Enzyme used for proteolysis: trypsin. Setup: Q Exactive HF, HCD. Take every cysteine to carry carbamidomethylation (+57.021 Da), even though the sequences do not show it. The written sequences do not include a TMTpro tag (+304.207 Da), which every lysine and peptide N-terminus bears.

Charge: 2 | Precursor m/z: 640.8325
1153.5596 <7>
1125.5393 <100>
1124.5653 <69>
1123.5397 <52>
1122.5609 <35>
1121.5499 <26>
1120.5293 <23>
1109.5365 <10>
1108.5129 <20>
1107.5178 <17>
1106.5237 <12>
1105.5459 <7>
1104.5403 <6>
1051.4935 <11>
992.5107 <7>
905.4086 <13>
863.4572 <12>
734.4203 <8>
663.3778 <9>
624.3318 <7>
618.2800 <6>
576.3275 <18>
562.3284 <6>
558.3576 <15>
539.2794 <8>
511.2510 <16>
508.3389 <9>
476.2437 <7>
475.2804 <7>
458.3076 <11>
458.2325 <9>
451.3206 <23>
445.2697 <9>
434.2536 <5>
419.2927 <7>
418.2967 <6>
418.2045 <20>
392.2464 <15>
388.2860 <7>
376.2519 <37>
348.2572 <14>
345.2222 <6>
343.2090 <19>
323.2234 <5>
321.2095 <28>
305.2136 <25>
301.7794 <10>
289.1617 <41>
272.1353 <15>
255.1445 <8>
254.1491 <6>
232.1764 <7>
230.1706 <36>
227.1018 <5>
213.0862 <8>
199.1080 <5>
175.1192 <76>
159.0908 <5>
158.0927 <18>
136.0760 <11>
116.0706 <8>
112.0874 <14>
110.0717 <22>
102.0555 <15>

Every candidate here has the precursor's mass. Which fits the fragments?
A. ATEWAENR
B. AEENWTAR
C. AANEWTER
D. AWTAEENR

D (AWTAEENR).

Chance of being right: 0.99
Interpreted peaks: 102.0555 is immonium E, 112.0874 is immonium R-NH3, 158.0927 is y1-NH3, 159.0908 is immonium W, 175.1192 is y1, 272.1353 is y2-NH3, 289.1617 is y2, 305.2136 is cleaved tag, 348.2572 is a1, 376.2519 is b1, 418.2045 is y3, 562.3284 is b2, 618.2800 is y5, 663.3778 is b3, 734.4203 is b4, 863.4572 is b5, 905.4086 is y7, 992.5107 is b6